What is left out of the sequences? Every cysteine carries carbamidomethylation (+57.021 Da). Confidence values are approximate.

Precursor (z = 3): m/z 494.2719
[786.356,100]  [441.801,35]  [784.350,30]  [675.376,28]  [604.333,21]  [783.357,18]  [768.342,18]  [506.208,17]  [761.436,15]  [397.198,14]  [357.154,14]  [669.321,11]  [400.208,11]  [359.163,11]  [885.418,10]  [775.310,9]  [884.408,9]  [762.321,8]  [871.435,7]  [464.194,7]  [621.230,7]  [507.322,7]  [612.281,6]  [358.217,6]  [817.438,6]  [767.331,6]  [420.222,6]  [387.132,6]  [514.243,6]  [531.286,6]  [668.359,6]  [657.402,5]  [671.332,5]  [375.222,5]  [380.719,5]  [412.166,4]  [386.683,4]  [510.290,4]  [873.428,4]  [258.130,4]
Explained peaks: 375.222 -> y3 | 604.333 -> y5 | 675.376 -> y6
Candidate: EKKSLGYATQEVK
P(correct): 90%
Alternatives: none
Precursor error: +0.4 ppm | Backbone bonds with an ion: 3 of 12 | Precursor neutral mass: 1479.794 Da | Order not shown by the fragments: E1-Y7, T9-Q10, E11-K13

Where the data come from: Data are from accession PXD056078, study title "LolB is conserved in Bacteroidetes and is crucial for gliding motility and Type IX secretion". The sample under study is from Flavobacterium johnsoniae. Digestion: trypsin. Spectra were acquired on timsTOF Pro.